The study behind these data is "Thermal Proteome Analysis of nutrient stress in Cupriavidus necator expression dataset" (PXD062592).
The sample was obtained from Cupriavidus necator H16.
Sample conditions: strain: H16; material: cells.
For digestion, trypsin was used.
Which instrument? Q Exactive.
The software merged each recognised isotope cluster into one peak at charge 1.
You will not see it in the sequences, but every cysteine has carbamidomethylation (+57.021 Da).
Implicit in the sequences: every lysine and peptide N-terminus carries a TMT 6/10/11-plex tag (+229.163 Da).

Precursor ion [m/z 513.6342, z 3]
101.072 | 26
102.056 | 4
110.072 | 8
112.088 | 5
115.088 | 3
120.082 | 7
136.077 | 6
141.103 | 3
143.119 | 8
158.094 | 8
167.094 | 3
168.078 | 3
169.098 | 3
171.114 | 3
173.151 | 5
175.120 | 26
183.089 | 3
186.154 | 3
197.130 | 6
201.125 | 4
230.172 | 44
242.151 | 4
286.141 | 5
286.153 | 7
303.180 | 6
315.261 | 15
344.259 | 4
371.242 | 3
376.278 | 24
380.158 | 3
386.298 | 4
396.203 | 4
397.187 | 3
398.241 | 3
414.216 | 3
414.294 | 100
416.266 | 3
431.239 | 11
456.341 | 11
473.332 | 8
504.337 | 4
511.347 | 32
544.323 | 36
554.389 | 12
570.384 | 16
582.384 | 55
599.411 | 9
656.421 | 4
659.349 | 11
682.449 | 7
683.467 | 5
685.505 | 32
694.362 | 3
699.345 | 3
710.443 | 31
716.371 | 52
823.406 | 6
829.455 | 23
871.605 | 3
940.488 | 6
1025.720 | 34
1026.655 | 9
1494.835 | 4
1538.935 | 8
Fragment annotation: immonium Q (101.072), immonium R-NH3 (112.088), int. AP-CO (141.103), int. LG-CO (143.119), y1-NH3 (158.094), int. AP (169.098), int. LG (171.114), y1 (175.120), whole tag (230.172), int. QL (242.151), int. LGD (286.141), y2-NH3 (286.153), y2 (303.180), a1 (315.261), a2 (386.298), y3-NH3 (414.216), b2 (414.294), y3 (431.239), b3 (511.347), y4 (544.323), a4 (554.389), b4 (582.384), y5 (659.349), a5 (682.449), y6-NH3 (699.345), b5 (710.443), y6 (716.371), y7 (829.455), y8-NH3 (940.488)
Sequence: IAPAQLGDIQQR
Confidence: confident, 99%
Calculated mass: 1537.8779 Da
Precursor error: +1.8 ppm
Share of listed intensity explained: 68%
Protein match: Poly(3-hydroxyalkanoate) polymerase subunit PhaC (phaC, P23608)
Protein positions: 63-74
Organism: Cupriavidus necator